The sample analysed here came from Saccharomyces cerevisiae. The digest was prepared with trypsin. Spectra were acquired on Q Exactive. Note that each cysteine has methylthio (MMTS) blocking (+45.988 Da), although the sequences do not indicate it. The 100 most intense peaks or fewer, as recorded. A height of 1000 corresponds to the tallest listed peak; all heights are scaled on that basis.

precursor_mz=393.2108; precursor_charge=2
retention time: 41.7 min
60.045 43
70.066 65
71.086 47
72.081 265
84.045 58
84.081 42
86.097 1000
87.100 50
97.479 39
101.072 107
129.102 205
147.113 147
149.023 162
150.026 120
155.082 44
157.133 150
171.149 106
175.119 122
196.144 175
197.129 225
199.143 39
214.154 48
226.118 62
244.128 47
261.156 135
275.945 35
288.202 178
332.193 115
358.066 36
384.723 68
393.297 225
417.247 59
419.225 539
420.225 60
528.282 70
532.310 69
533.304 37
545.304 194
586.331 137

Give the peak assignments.
86.097: immonium L/I; 419.225: y4; 129.102: y1-H2O; 147.113: y1; 261.156: y2; 332.193: y3; 101.072: immonium Q; 532.310: y5; 226.118: a3; 420.225: y4 M+1; 84.045: a1; 87.100: immonium L/I M+1; 244.128: y2-NH3; 155.082: a2; 60.045: immonium S; 84.081: immonium K-NH3

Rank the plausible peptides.
[-17.0265]-QAALSANK
Confidence: 99%
Also possible: none found